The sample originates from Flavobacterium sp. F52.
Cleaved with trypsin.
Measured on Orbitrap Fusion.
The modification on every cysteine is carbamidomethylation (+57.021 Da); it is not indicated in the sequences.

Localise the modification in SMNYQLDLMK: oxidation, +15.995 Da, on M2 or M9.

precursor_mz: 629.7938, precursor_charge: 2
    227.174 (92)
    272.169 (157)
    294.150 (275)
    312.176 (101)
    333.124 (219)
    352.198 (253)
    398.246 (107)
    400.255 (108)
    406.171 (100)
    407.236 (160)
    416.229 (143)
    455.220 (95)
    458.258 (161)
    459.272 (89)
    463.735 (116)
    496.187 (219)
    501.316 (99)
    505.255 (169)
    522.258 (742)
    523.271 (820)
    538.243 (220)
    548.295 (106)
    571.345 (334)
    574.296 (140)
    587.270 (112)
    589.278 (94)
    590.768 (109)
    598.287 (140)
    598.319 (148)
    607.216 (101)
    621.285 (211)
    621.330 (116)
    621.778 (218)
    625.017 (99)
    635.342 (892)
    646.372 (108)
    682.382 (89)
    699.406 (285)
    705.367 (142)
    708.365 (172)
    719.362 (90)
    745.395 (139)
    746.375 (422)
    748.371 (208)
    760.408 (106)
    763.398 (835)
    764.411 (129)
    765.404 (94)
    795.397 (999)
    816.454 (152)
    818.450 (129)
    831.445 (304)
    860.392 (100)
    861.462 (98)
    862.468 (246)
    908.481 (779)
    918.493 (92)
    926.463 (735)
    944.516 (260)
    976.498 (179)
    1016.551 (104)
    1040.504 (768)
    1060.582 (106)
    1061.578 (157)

Judged by y5 at 635.342, y6 at 763.398 and y8 at 1040.504, the fit is to M9 and not to M2. The peptide is SMNYQLDLM[+15.9949]K; the site is M9.

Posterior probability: 99%
What each peak is:
- y2, 294.150
- b3, 333.124
- int NYQ, 406.171
- y3, 407.236
- y7-17(2+), 455.220
- y4-64, 458.258
- y7(2+), 463.735
- b4, 496.187
- y4, 522.258
- y5-64, 571.345
- b5-17, 607.216
- parent-17(2+), 621.285
- y5, 635.342
- y6-64, 699.406
- y6-18, 745.395
- y6-17, 746.375
- y6, 763.398
- y7-64, 862.468
- y7, 926.463
- y8, 1040.504